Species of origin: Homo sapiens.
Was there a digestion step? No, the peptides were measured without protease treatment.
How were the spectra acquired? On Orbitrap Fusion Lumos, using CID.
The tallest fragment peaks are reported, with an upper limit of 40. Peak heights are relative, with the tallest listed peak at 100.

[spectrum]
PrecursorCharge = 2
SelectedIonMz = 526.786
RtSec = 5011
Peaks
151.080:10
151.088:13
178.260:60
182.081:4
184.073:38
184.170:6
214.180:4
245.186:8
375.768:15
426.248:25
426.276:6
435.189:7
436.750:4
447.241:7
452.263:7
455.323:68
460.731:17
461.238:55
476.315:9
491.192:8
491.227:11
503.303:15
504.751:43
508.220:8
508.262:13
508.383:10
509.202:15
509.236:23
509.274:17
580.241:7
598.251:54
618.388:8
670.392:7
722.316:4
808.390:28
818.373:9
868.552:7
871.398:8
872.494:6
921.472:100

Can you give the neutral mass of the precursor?
1051.557 Da, found by subtracting 1.00728 from the m/z and multiplying the difference by 2.

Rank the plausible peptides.
FASEYPLIL
Confidence: probable, 85%
Could also be: ASYFEPLIL, outside chance, 10%
The fragments do not clearly separate these candidates.

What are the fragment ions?
y2 (245.186); b4 (435.189); y4 (455.323); b5-H2O (580.241); b5 (598.251); y5 (618.388); b7 (808.390); b8 (921.472)

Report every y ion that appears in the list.
y2, y4 and y5.

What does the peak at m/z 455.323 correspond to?
The m/z 455.323 peak is y4, meaning the last 4 residues (PLIL), charge 1+.

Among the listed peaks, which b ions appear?
b4, b5, b7 and b8.

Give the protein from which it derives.
Inactive phospholipase C-like protein 2 (PLCL2, Q9UPR0), residues 509 to 517.